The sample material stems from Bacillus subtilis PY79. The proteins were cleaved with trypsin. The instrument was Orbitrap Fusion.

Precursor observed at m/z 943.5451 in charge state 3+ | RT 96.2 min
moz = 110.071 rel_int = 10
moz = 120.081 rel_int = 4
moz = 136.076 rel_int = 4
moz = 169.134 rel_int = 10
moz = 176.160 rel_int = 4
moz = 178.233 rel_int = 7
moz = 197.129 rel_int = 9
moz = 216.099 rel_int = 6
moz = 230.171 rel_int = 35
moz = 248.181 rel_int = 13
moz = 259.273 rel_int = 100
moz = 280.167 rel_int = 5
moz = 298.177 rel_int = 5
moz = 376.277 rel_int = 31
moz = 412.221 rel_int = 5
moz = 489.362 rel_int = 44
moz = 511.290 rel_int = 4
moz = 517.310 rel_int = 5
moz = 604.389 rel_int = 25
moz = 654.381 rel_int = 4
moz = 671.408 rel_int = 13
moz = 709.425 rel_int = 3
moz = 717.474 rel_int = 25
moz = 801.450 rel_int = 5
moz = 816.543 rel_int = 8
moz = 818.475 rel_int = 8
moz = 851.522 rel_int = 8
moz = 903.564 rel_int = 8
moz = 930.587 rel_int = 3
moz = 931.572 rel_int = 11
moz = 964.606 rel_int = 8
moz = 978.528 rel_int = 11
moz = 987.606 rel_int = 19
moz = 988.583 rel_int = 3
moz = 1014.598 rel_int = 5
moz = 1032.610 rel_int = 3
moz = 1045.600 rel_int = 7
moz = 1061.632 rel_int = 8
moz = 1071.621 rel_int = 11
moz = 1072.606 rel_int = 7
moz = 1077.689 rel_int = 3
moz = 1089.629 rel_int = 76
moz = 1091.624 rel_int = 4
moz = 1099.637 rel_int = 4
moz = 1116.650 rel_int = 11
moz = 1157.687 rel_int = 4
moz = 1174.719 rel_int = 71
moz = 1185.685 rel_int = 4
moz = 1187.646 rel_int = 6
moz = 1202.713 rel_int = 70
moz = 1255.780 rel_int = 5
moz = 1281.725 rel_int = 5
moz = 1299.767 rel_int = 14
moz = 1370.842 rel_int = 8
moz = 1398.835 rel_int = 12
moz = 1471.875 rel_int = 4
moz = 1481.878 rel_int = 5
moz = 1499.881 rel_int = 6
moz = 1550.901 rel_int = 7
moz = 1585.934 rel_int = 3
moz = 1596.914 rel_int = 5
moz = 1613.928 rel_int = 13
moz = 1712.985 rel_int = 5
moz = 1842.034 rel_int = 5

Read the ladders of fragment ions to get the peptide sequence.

Precursor: m/z 943.5451; charge: 3+; neutral mass: 2827.613 Da.

From the C-terminus, the y series, with water plus one proton (19.018) as its origin:
y1 376.277: +357.259 = K(+229.16)
y2 489.362: +113.085 = L/I
y3 604.389: +115.027 = D
y4 717.474: +113.085 = L/I
y5 816.543: +99.069 = V
y6 930.587: +114.044 = N
y7 987.606: +57.019 = G
y8 1116.650: +129.044 = E
Interval from the last y ion to the full peptide (MH+): 1711.97 = unidentified residues

b ladder (N-terminus first), start = proton (1.007):
b(n) 671.408: +670.401 = unidentified residues
b(n) 818.475: +147.067 = F
b(n) 1032.610: +214.135 = a mass that would fit L/I + T
b(n) 1089.629: +57.019 = G
b(n) 1202.713: +113.084 = L/I
b(n) 1299.767: +97.054 = P
b(n) 1398.835: +99.068 = V
b(n) 1499.881: +101.046 = T
b(n) 1613.928: +114.047 = N
b(n) 1712.985: +99.057 = V
b(n) 1842.034: +129.049 = E

Result: [670.401 Da]F[214.135 Da]GLPVTNVEGNVLDLK[TMT6plex], incomplete where a mass is shown. L is written for L/I.

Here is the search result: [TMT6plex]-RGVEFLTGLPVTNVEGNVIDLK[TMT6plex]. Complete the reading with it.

670.401 Da is [TMT6plex]-RGVE, whose residues add up to 670.397.
214.135 Da is LT, whose residues add up to 214.132.
Peptide mass: 2827.621 Da (calculated).

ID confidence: 99%
Peak annotations: 120.081 (Imm-F), 169.134 (internal-PV-CO), 197.129 (internal-PV), 216.099 (internal-TN), 230.171 (tag ion), 280.167 (internal-PVT-H2O), 298.177 (internal-PVT), 376.277 (y1), 412.221 (internal-PVTN), 489.362 (y2), 511.290 (internal-PVTNV), 604.389 (y3), 654.381 (b4-NH3), 671.408 (b4), 717.474 (y4), 801.450 (b5-NH3), 816.543 (y5), 818.475 (b5), 930.587 (y6), 987.606 (y7), 1014.598 (b7-H2O), 1032.610 (b7), 1061.632 (a8), 1071.621 (b8-H2O), 1072.606 (b8-NH3), 1089.629 (b8), 1116.650 (y8), 1174.719 (a9), 1185.685 (b9-NH3), 1202.713 (b9), 1299.767 (b10), 1370.842 (a11), 1398.835 (b11), 1481.878 (b12-H2O), 1499.881 (b12), 1585.934 (a13), 1596.914 (b13-NH3), 1613.928 (b13), 1712.985 (b14), 1842.034 (b15)